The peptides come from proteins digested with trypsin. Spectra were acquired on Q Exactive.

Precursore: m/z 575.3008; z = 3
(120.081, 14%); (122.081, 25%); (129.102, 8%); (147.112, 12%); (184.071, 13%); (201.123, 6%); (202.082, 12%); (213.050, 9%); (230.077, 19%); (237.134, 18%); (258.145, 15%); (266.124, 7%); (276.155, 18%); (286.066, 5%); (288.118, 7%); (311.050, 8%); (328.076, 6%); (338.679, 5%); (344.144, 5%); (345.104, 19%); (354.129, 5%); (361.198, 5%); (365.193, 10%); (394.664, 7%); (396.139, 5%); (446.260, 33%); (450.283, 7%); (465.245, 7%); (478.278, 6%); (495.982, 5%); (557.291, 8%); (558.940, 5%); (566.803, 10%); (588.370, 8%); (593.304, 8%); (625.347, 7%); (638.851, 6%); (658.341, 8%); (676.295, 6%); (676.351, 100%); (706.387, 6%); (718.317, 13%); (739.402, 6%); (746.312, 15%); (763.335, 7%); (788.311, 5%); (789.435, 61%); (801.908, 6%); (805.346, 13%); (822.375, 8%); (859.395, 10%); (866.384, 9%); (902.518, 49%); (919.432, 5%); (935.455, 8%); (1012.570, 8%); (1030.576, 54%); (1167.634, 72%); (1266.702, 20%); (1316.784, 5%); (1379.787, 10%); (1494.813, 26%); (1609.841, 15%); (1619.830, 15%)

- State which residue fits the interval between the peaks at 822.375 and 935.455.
  Subtraction gives 113.080, which matches the residue mass of leucine or isoleucine (L/I) (113.084).

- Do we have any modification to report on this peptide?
  Negative.

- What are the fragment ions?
  * 129.102 = y1-H2O+
* 147.112 = y1+
* 202.082 = a2+
* 213.050 = b2-NH3+
* 230.077 = b2+
* 237.134 = internal-VH
* 258.145 = y2-H2O+
* 266.124 = internal-HQ
* 276.155 = y2+
* 288.118 = internal-TEG
* 328.076 = b3-NH3+
* 338.679 = y6++
* 344.144 = internal-DDI
* 345.104 = b3+
* 365.193 = internal-VHQ
* 446.260 = y4+
* 465.245 = internal-DIVH
* 478.278 = internal-IVHQ
* 557.291 = y5-H2O+
* 625.347 = y11-NH3++
* 658.341 = y6-H2O+
* 676.351 = y6+
* 739.402 = y13-NH3++
* 789.435 = y7+
* 805.346 = b7-NH3+
* 822.375 = b7+
* 902.518 = y8+
* 935.455 = b8+
* 1012.570 = y9-H2O+
* 1030.576 = y9+
* 1167.634 = y10+
* 1266.702 = y11+
* 1379.787 = y12+
* 1494.813 = y13+
* 1609.841 = y14+

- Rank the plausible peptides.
  NDDIVHQILTEGLEK
Confidence in the match: firm

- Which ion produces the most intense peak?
  Ion: y6+. m/z: 676.351. Corresponds to the last 6 residues (TEGLEK), charge 1+.

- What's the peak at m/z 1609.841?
  m/z: 1609.841 | Ion: y14+ | Description: the last 14 residues (DDIVHQILTEGLEK), charge 1+

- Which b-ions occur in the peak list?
  b2, b3, b7 and b8.